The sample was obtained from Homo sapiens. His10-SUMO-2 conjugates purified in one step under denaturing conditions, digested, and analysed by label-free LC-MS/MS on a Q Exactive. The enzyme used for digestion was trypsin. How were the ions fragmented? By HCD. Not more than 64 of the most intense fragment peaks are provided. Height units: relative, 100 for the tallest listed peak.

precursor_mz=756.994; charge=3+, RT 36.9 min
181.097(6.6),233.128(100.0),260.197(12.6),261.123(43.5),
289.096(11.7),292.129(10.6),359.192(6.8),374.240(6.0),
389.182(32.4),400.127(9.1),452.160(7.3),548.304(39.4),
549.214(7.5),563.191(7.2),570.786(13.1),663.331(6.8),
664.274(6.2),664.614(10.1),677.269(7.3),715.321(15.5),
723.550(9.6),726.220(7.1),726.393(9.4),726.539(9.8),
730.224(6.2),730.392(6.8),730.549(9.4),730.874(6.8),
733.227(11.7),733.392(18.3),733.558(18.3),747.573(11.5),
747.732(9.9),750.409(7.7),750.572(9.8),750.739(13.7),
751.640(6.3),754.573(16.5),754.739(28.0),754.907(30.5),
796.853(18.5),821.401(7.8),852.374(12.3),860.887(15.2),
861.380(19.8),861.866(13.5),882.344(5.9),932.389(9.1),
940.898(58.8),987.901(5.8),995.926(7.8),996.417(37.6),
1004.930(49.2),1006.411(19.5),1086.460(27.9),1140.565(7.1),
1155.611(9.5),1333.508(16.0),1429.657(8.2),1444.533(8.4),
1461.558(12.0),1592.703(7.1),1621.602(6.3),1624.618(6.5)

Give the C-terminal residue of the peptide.
It is lysine (K).

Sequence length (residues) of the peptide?
Its length is 18 residues.

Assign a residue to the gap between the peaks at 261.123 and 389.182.
The difference is 128.059, which corresponds to glutamine (Q), residue mass 128.059.

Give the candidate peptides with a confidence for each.
PYQC[Carbamidomethyl]QYC[Carbamidomethyl]EYRSADSSNLK
Estimated probability: 99%
Lower-ranked matches: nothing close

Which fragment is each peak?
| m/z | ion |
|---|---|
| 260.197 | y2 |
| 374.240 | y3 |
| 548.304 | y5 |
| 663.331 | y6 |
| 821.401 | y8 |
| 1140.565 | y10 |
| 570.786 | y10++ |
| 715.321 | y12++ |
| 1592.703 | y13 |
| 796.853 | y13++ |
| 860.887 | y14++ |
| 940.898 | y15++ |
| 1004.930 | y16++ |
| 1086.460 | y17++ |
| 261.123 | b2 |
| 389.182 | b3 |
| 549.214 | b4 |
| 677.269 | b5 |
| 852.374 | y14-NH3++ |
| 932.389 | y15-NH3++ |
| 995.926 | y16-H2O++ |
| 996.417 | y16-NH3++ |
| 233.128 | a2 |
| 289.096 | internal QC[Carbamidomethyl] |
| 292.129 | internal YQ |
| 452.160 | internal YQC[Carbamidomethyl] |

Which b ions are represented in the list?
b2, b3, b4 and b5.

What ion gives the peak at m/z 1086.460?
The ion observed at m/z 1086.460 is y17++. It represents the last 17 residues (YQCQYCEYRSADSSNLK), charge 2+.

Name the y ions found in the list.
y2, y3, y5, y6, y8, y10, y12, y13, y14, y15, y16 and y17.

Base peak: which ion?
The peak at m/z 233.128 belongs to a2, i.e. the first 2 residues (PY), charge 1+, minus CO.